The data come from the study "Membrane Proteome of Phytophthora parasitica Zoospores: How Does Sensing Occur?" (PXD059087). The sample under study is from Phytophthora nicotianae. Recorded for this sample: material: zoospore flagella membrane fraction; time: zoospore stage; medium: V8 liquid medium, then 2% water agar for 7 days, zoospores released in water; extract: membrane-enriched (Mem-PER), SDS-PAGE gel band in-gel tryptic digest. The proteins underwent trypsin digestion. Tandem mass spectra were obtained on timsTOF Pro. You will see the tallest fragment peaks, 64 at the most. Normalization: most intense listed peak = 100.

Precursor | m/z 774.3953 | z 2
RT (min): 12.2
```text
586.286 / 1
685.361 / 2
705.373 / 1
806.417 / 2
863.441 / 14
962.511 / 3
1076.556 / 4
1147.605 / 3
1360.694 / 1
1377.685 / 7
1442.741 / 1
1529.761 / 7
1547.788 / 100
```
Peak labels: 586.286 is b6; 685.361 is b7; 705.373 is y5; 806.417 is y6; 863.441 is y7; 962.511 is y8; 1076.556 is y9; 1147.605 is y10; 1377.685 is y12; 1547.788 is prec
What it could be:
* AVTEANVGTEIC[Carbamidomethyl]KR, 99%
Chemical formula: C63H110N20O23S | Calculated monoisotopic mass: 1546.7773 Da | Matched intensity: 93% | Bonds covered: 7 of 13 | Neutral mass: 1546.776 Da | Order not fixed by the main ion series: A1-V2, T3-E4, E10-R14